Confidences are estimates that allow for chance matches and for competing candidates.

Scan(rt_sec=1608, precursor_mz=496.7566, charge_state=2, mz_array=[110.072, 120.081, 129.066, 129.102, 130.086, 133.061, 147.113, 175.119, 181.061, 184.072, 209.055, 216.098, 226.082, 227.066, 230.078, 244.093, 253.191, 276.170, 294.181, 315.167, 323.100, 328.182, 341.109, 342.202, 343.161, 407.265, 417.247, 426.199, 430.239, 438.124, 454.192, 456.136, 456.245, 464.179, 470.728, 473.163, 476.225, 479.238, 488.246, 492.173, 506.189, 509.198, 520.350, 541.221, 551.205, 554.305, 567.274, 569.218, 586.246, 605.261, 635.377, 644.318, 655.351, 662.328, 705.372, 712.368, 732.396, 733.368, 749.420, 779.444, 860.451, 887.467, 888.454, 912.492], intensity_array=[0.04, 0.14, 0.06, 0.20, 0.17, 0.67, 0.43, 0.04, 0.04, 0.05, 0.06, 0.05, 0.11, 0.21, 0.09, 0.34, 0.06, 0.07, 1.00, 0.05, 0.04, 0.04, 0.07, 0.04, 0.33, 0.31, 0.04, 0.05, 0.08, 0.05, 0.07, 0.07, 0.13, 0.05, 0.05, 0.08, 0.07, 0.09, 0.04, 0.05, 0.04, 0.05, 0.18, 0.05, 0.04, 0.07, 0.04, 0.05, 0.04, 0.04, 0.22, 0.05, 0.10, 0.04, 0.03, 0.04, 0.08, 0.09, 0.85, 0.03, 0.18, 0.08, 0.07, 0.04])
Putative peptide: DQNDLIFK
Est. probability: 0.99
Modifications: none; Elemental formula: C44H69N11O15; Monoisotopic mass: 991.4975 Da; From protein: Protein translocase subunit SecA (secA, B2UPV6); Protein positions: 595-602; Protein's organism: Akkermansia muciniphila; Order taken from the database: D1-Q2
Fragment ions: 147.113 y1, 294.181 y2, 407.265 y3, 520.350 y4, 635.377 y5, 749.420 y6, 244.093 b2, 473.163 b4, 586.246 b5, 129.102 y1-H2O, 130.086 y1-NH3, 276.170 y2-H2O, 732.396 y6-NH3, 860.451 y7-NH3, 430.239 y7-H2O(2+), 226.082 b2-H2O, 227.066 b2-NH3, 341.109 b3-NH3, 456.136 b4-NH3, 569.218 b5-NH3, 216.098 a2, 488.246 parent-NH3(2+), 230.078 internal ND, 342.202 internal DLI, 343.161 internal NDL, 456.245 internal NDLI, 120.081 imm. F

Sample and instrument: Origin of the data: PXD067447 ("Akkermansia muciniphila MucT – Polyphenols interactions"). Sample species: Akkermansia muciniphila ATCC BAA-835. Experimental condition: strain: MucT (ATCC BAA-835); material: cells; medium: basal medium; treatment: vehicle control; time: 12 h. The sample was digested using trypsin. Which instrument and fragmentation? Orbitrap Exploris 480 and HCD.